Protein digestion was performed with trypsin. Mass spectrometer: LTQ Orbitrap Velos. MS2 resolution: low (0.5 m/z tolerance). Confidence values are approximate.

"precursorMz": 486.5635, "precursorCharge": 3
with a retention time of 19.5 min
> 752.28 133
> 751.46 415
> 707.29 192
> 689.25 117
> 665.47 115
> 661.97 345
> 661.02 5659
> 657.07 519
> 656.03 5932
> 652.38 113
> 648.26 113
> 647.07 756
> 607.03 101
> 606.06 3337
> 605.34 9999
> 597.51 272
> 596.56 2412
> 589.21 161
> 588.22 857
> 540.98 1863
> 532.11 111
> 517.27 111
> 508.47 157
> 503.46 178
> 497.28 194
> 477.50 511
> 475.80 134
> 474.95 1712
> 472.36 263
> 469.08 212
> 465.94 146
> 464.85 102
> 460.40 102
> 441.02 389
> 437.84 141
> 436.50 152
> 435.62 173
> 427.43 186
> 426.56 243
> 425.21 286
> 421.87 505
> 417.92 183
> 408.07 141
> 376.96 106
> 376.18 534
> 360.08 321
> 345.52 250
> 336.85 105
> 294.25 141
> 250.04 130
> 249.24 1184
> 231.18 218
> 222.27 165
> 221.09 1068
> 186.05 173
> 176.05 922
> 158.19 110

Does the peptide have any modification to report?
Nope.

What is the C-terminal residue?
Lysine [K].

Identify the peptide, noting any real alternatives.
1. FTESNKYYMFK: confident, 99%

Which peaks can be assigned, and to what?
221.09 a2, 231.18 b2-H2O, 249.24 b2, 376.18 y5 2+, 425.21 y3, 540.98 y8 2+, 588.22 y4, 589.21 y4 M+1, 596.56 y9-H2O 2+, 605.34 y9 2+, 656.03 y10 2+, 751.46 y5, 752.28 y5 M+1

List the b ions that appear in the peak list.
b2.

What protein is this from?
Lipoprotein (D6U24_07940, A0A246DMH1), residues 96 to 106 (shared; other genes: 2).

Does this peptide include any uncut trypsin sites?
Missed cleavages: 1; C-terminal to K6.

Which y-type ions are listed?
y3, y4, y5, y8, y9 and y10.